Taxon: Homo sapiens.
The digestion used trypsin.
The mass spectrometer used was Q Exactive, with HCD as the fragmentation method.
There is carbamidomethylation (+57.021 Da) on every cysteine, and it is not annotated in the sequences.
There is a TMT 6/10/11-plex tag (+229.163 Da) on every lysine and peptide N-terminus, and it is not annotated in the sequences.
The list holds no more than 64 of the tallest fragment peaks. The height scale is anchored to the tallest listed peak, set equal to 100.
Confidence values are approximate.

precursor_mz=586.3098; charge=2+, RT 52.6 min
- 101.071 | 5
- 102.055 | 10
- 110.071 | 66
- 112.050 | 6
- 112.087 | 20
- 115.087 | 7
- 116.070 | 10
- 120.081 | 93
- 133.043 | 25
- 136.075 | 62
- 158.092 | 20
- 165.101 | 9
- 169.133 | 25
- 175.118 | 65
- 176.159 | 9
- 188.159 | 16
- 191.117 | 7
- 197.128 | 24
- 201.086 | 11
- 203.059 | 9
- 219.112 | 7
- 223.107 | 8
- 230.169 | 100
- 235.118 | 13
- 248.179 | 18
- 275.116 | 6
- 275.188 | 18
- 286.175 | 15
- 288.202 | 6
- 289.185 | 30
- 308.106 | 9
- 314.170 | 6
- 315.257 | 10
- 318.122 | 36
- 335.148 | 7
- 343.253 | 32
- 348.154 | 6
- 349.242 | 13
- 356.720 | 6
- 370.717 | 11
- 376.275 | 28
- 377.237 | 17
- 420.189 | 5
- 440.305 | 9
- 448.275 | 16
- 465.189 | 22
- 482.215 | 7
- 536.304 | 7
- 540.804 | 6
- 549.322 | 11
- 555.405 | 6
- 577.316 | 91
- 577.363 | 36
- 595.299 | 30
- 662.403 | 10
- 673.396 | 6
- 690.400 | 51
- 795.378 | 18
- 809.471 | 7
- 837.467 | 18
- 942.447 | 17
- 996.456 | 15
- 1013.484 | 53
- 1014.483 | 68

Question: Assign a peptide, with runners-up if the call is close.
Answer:
1. FAEIFCR: firm, 99%

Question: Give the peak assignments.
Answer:
175.118  y1 +R
335.148  y2 +C
482.215  y3 +F
595.299  y4 +I
795.378  y6 +AE
377.237  b1 +F
448.275  b2 +A
577.316  b3 +E
690.400  b4 +I
837.467  b5 +F
158.092  y1-NH3
318.122  y2-NH3
465.189  y3-NH3
349.242  a1
549.322  a3
662.403  a4
809.471  a5
314.170  internal AEI
102.055  immonium E
112.087  immonium R-NH3
120.081  immonium F
133.043  immonium C(cam)
230.169  intact tag

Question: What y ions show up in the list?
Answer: y1, y2, y3, y4 and y6.